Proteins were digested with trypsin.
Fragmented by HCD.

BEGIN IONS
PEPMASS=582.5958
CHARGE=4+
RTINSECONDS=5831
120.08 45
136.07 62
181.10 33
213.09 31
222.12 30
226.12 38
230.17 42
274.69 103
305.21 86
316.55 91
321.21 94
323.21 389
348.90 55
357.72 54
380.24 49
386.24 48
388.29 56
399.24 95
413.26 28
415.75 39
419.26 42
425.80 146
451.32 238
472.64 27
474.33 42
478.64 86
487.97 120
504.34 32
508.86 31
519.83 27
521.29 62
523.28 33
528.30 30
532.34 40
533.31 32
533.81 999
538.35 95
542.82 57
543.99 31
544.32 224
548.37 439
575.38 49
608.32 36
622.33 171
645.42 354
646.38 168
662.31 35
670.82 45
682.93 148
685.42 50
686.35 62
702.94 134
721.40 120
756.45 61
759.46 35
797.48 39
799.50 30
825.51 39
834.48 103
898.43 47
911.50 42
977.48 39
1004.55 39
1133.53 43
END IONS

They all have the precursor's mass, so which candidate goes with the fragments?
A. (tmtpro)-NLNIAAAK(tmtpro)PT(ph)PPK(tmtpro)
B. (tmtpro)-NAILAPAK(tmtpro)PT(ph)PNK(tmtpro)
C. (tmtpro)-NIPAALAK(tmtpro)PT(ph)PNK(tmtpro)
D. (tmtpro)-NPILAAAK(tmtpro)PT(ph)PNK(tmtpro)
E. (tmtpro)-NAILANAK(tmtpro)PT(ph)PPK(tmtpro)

It's A: (tmtpro)-NLNIAAAK(tmtpro)PT(ph)PPK(tmtpro).

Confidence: 99%
Annotated peaks: 274.69 (y2++), 305.21 (intact tag), 323.21 (y3++), 413.26 (y5-H3PO4++), 419.26 (b1), 451.32 (y1), 504.34 (a2), 532.34 (b2), 548.37 (y2), 575.38 (internal AAK(tmtpro)), 645.42 (y3), 646.38 (b3), 702.94 (b8++), 759.46 (b4), 825.51 (y5-H3PO4)